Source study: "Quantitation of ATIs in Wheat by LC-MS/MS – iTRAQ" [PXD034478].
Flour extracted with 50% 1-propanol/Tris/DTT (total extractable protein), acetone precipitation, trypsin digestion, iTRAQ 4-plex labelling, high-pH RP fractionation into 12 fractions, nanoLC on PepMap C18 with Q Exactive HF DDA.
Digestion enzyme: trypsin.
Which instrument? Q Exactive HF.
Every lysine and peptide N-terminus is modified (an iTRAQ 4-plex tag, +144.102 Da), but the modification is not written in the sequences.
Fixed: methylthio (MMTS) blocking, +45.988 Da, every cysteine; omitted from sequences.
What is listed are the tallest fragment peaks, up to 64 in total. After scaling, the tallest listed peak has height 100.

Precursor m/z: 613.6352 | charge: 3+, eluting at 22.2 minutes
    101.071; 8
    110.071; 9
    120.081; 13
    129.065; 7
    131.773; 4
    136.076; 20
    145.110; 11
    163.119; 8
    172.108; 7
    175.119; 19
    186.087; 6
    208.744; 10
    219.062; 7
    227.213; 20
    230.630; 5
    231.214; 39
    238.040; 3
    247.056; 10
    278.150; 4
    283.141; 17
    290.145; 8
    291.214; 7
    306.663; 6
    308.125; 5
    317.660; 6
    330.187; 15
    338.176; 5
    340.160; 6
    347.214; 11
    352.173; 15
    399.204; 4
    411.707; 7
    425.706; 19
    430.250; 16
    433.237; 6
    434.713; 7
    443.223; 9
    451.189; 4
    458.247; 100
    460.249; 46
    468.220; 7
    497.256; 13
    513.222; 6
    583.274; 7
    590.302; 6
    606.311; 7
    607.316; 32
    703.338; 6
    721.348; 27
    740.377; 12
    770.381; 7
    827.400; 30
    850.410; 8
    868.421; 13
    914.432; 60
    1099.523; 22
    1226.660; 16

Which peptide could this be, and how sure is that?
GQQPGQGQSGYFPTSR
How sure: 0.99

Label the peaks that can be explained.
175.119 = y1; 460.249 = y4; 230.630 = y4^2; 607.316 = y5; 770.381 = y6; 827.400 = y7; 914.432 = y8; 1099.523 = y10; 330.187 = b2; 458.247 = b3; 740.377 = b6; 443.223 = y4-NH3; 430.250 = a3; 186.087 = int GQ; 283.141 = int QPG; 340.160 = int PGQG; 468.220 = int PGQGQ; 101.071 = immonium Q; 120.081 = immonium F; 136.076 = immonium Y; 145.110 = cleaved tag

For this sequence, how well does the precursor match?
Expected m/z 613.6349; deviation +0.5 ppm.